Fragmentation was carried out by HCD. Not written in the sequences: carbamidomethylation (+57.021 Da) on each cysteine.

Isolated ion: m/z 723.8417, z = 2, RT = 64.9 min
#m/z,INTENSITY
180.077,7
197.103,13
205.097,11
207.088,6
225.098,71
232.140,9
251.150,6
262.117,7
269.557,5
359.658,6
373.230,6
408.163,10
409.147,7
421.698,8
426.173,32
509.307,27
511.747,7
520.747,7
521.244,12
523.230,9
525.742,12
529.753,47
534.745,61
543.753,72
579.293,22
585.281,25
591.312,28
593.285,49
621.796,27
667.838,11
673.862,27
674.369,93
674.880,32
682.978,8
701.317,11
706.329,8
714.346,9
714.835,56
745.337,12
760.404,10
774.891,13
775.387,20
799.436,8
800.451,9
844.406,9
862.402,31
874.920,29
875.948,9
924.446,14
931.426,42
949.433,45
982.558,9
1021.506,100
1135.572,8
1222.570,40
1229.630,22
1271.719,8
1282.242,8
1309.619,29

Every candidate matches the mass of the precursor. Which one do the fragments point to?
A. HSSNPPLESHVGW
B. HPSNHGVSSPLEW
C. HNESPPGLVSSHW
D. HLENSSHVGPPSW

A fits best. Count of matched b and y ions: 16 for A, 3 for B, 3 for C and 5 for D.

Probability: 0.99
Peak annotations: 197.10 (a_2), 205.10 (y_1), 207.09 (b_2-H2O), 225.10 (b_2), 262.12 (y_2), 408.16 (b_4-H2O), 409.15 (b_4-NH3), 426.17 (b_4), 523.23 (b_5), 534.75 (b_10-H2O++), 543.75 (b_10++), 585.28 (y_5), 593.29 (b_11++), 621.80 (b_12++), 714.84 (parent-H2O++), 844.41 (b_8-H2O), 862.40 (b_8), 924.45 (y_8), 931.43 (b_9-H2O), 949.43 (b_9), 1021.51 (y_9), 1135.57 (y_10), 1222.57 (y_11), 1309.62 (y_12)